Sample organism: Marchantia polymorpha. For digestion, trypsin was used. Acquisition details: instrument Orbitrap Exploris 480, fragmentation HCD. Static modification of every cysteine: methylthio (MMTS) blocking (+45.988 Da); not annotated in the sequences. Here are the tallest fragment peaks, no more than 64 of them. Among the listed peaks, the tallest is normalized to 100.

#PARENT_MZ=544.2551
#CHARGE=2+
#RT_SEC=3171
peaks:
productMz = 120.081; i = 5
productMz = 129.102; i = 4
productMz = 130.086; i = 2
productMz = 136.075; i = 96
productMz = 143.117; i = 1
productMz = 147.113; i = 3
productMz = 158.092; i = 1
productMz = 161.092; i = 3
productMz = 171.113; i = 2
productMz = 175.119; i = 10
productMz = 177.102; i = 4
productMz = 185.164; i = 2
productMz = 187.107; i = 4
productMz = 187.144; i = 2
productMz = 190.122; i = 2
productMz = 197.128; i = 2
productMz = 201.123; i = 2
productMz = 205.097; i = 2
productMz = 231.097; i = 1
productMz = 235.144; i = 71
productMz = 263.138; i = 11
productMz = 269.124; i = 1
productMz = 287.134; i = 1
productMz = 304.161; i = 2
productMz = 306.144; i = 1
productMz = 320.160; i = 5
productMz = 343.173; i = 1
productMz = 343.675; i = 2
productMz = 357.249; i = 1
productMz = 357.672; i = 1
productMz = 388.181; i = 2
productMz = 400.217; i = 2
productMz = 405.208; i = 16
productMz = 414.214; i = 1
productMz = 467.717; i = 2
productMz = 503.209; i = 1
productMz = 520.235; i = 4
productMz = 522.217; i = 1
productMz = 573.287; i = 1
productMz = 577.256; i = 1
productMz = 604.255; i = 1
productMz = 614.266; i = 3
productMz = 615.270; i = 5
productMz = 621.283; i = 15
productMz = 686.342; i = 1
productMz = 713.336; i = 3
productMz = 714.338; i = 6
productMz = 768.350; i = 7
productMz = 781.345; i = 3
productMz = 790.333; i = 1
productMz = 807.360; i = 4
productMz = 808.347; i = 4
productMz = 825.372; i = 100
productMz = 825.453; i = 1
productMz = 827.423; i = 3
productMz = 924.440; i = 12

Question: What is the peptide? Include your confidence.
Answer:
- YVGFTDTER | 99%

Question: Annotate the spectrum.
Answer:
m/z 120.08: F immonium
m/z 136.08: Y immonium
m/z 158.09: y1-NH3
m/z 175.12: y1
m/z 177.10: int. GF-CO
m/z 205.10: int. GF
m/z 231.10: int. TE
m/z 235.14: a2
m/z 263.14: b2
m/z 287.13: y2-NH3
m/z 304.16: y2
m/z 306.14: int. GFT
m/z 320.16: b3
m/z 388.18: y3-NH3
m/z 405.21: y3
m/z 503.21: y4-NH3
m/z 520.24: y4
m/z 604.26: y5-NH3
m/z 621.28: y5
m/z 768.35: y6
m/z 807.36: y7-H2O
m/z 808.35: y7-NH3
m/z 825.37: y7
m/z 924.44: y8

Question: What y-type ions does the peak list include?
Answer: y1, y2, y3, y4, y5, y6, y7 and y8.